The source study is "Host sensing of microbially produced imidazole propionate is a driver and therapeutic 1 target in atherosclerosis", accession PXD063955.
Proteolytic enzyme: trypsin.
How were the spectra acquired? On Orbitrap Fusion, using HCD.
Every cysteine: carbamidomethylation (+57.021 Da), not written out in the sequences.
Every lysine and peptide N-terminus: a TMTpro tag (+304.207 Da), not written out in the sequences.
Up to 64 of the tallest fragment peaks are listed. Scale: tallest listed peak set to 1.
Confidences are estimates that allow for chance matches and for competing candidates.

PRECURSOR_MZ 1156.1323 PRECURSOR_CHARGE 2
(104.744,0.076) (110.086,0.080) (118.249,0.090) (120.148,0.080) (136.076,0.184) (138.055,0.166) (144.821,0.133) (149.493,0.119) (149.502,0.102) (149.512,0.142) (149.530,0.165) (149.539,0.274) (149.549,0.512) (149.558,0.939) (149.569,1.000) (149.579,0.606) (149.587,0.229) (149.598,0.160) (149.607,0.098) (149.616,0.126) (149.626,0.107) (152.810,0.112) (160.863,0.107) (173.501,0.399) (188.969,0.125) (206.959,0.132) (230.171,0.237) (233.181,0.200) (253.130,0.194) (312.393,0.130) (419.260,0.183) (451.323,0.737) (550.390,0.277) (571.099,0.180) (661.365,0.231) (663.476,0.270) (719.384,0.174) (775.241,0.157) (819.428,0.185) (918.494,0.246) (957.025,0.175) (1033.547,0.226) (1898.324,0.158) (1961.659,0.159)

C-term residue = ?
Lysine (K).

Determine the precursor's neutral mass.
A neutral mass of 2310.250 Da follows from (m/z − 1.00728) × 2.

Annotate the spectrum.
y1 451.323
y2 550.390
y3 663.476
b1 419.260
b3 661.365
b5 819.428
b6 918.494

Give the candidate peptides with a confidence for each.
NNQGTVNWSVEDIVK
Estimated probability: 99%

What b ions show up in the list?
b1, b3, b5 and b6.

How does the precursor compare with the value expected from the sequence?
+1.5 ppm, based on a calculated m/z of 1156.1305.

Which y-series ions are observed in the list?
y1, y2 and y3.